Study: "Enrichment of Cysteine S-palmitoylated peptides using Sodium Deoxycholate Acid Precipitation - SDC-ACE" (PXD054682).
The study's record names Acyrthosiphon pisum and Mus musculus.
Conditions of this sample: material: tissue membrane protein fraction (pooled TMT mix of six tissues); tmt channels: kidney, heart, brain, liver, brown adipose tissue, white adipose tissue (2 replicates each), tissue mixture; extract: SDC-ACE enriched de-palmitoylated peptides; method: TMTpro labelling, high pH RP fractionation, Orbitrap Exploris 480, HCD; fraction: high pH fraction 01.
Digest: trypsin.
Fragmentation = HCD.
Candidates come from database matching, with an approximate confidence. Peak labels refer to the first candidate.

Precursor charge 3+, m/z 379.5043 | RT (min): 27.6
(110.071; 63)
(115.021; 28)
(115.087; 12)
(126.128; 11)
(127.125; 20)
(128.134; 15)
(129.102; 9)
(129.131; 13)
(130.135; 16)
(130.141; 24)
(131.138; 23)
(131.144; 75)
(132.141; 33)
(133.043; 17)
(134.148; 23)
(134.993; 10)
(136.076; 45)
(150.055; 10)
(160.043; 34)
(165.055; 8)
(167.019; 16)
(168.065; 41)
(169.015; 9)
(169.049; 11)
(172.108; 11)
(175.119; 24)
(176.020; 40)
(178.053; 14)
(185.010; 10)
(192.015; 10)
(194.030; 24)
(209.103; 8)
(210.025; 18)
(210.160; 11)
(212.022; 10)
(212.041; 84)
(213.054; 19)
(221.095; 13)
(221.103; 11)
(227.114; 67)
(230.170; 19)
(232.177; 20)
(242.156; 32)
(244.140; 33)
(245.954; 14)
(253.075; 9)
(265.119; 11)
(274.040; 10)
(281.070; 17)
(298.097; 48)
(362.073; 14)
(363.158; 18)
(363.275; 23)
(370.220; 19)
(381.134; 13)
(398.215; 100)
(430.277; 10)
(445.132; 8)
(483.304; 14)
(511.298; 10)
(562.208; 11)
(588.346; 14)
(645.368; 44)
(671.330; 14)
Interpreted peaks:
244.140 → b(2) +SR
398.215 → b(4) +PG
511.298 → b(5) +L
671.330 → b(6) +C[Carbamidomethyl]
265.119 → y(2)-CH4SO
562.208 → y(4)-CH4SO
227.114 → b(2)-NH3
370.220 → a(4)
483.304 → a(5)
445.132 → C[Carbamidomethyl]HM[Oxidation] internal
110.071 → imm(H)
133.043 → imm(C(cam))
136.076 → imm(Y)
Top candidate: SRPGLC[Carbamidomethyl]HM[Oxidation]Y
Match probability: 0.95
Modified residues: carbamidomethylation on C6 and oxidation on M8
Elemental formula: C47H73N15O14S2
Theoretical neutral mass: 1135.4903 Da
Mass error: +0.7 ppm
Explained intensity: 28%
Backbone bonds with an ion: 4 of 8
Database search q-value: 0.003
Protein: Isoform 4 of Myelin basic protein (Mbp, P04370-4)
Location: 74-82
Taxon: Mus musculus
Termini: one end was not made by the enzyme